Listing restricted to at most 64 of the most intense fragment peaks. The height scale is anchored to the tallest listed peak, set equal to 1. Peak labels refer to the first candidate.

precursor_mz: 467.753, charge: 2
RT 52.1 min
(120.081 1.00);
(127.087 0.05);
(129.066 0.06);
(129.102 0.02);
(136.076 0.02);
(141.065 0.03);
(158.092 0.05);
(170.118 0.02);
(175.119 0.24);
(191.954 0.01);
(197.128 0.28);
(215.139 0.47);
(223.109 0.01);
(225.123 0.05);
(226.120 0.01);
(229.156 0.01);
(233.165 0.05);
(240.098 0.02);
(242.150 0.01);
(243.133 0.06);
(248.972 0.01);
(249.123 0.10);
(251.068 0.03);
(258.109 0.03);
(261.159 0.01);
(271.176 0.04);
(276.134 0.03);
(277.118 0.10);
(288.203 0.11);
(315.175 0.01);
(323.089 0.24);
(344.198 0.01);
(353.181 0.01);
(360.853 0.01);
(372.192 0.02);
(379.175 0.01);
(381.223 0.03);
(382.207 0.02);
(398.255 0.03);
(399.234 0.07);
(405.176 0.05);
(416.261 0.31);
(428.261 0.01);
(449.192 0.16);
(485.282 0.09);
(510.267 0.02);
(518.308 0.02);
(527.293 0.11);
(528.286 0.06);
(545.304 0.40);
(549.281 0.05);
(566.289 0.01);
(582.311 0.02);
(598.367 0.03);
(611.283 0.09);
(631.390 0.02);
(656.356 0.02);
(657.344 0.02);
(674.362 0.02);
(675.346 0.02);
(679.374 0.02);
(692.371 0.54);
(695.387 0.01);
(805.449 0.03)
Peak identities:
175.119 → y1 +R
288.203 → y2 +I
416.261 → y3 +Q
545.304 → y4 +E
692.371 → y5 +F
805.449 → y6 +L
243.133 → b2 +EL
158.092 → y1-NH3
271.176 → y2-NH3
399.234 → y3-NH3
527.293 → y4-H2O
674.362 → y5-H2O
675.346 → y5-NH3
225.123 → b2-H2O
372.192 → b3-H2O
215.139 → a2
233.165 → int LF-CO
240.098 → int EQ-H2O
242.150 → int QI
249.123 → int FE-CO
258.109 → int EQ
261.159 → int LF
277.118 → int FE
405.176 → int FEQ
120.081 → imm F
Possible peptides:
1) ELFEQIR [confident]
Mods: none | Chemical formula: C42H67N11O13 | Monoisotopic mass: 933.4920 Da | Backbone bonds with an ion: 6 of 6 | Observed mass: 933.491 Da | Residues the ladder does not order: none

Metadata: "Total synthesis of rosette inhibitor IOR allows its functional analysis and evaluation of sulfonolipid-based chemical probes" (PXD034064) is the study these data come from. Cleavage enzyme: trypsin.